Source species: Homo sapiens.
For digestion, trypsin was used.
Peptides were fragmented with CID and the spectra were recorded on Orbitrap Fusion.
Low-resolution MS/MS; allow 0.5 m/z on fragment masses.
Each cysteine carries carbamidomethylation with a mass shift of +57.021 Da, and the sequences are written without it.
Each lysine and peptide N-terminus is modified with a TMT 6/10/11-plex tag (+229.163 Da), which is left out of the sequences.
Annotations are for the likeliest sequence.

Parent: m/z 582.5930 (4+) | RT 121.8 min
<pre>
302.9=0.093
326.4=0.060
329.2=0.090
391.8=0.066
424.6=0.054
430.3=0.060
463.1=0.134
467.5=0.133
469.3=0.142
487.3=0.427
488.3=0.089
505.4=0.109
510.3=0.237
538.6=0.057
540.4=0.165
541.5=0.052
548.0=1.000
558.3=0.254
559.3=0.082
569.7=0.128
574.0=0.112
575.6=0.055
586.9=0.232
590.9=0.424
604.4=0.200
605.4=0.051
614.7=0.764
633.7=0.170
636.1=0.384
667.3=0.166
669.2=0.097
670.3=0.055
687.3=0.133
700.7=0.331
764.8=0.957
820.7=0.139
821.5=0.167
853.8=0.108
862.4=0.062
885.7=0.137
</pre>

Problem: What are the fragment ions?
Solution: {"y(3)": 329.2, "y(4)": 430.3, "y(5)": 487.3, "y(6)": 558.3, "y(7)": 687.3, "y(14)++": 862.4, "y(14)+++": 575.6, "b(2)": 505.4, "b(3)": 604.4, "b(6)++": 586.9, "b(7)++": 636.1, "b(8)++": 700.7, "b(9)++": 764.8, "b(11)++": 885.7, "y(5)-H2O": 469.3, "y(6)-H2O": 540.4, "y(7)-H2O": 669.2, "y(8)-H2O++": 391.8, "y(6)-H2O iso1": 541.5, "y(6) iso1": 559.3, "b(3) iso1": 605.4}

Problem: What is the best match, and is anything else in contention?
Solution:
1. QFVPIKVEQIEAGTPGR 99%

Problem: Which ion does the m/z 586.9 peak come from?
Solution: Ion b(6)++ is the peak at m/z 586.9: the first 6 residues (QFVPIK), charge 2+.

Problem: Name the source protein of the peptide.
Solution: Thioredoxin reductase 1, cytoplasmic (TXNRD1, Q16881), residues 400 to 416.

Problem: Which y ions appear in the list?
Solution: y3, y4, y5, y6, y7 and y14.